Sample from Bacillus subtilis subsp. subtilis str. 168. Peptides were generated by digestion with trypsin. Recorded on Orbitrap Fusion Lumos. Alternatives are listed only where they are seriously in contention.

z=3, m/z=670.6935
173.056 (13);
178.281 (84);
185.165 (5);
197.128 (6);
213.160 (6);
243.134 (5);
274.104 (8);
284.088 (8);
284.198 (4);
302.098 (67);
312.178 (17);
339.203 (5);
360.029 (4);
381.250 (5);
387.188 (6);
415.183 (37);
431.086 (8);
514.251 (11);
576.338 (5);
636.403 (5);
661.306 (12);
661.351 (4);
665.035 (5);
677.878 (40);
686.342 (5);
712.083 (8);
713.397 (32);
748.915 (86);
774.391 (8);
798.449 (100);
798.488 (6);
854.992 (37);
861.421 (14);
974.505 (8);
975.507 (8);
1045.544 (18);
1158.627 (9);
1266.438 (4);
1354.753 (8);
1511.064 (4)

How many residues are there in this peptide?
19 amino acid residues.

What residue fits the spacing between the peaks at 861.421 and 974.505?
The difference is 113.084, which corresponds to leucine or isoleucine (L/I), residue mass 113.084.

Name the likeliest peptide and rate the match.
DGEIVAAPVLALSLSFDHR [0.99]

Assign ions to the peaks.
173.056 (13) b2;
178.281 (84) none;
185.165 (5) int(IV-CO);
197.128 (6) int(PV);
213.160 (6) int(IV);
243.134 (5) int(EI);
274.104 (8) a3;
284.088 (8) b3-H2O;
284.198 (4) int(IVA);
302.098 (67) b3;
312.178 (17) y2;
339.203 (5) int(VAAP);
360.029 (4) none;
381.250 (5) int(APVL);
387.188 (6) a4;
415.183 (37) b4;
431.086 (8) none;
514.251 (11) b5;
576.338 (5) none;
636.403 (5) none;
661.306 (12) y5;
661.351 (4) none;
665.035 (5) none;
677.878 (40) y12^2+;
686.342 (5) none;
712.083 (8) none;
713.397 (32) y13^2+;
748.915 (86) y14^2+;
774.391 (8) y6;
798.449 (100) y15^2+;
798.488 (6) none;
854.992 (37) y16^2+;
861.421 (14) y7;
974.505 (8) y8;
975.507 (8) y8 M+1;
1045.544 (18) y9;
1158.627 (9) y10;
1266.438 (4) none;
1354.753 (8) y12;
1511.064 (4) none

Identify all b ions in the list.
b2, b3, b4 and b5.

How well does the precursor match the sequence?
Expected m/z 670.6933; deviation +0.2 ppm.